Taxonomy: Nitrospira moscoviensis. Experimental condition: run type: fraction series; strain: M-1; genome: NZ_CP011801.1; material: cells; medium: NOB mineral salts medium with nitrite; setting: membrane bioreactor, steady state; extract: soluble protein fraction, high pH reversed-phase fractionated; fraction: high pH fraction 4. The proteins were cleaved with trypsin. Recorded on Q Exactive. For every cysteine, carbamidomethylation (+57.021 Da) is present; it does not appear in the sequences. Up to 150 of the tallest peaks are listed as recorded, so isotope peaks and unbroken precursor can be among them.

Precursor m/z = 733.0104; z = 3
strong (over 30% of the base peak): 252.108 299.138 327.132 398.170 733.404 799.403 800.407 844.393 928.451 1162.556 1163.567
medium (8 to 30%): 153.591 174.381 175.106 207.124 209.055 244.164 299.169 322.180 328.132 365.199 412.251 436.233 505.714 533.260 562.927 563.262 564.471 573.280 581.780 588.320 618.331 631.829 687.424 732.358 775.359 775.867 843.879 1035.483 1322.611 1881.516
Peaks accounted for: 252.108: HN internal, 299.138: a2, 327.132: b2, 398.170: b3, 533.260: y10++, 573.280: y11-NH3++, 581.780: y11++, 588.320: y5, 775.359: y14++, 775.867: y14++ isotope, 799.403: y8, 800.407: y8 isotope, 843.879: y15++, 928.451: y9, 1035.483: b8, 1162.556: y11, 1163.567: y11 isotope, 1322.611: y12
Proposed peptide: YYAIHNICPHEGGPLNEGR
Conf.: 99%
Modifications: only the fixed ones | Elemental formula: C96H141N29O29S | Theoretical neutral mass: 2196.0171 Da | Bonds covered: 10 of 18 | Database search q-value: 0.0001 | Protein match: Putative 2Fe-2S ferredoxin (NITMOv2_4488, A0A0K2GJR2) | Protein's organism: Nitrospira moscoviensis | Stretches of unproven order: N6-I7, G12-P14, L15-R19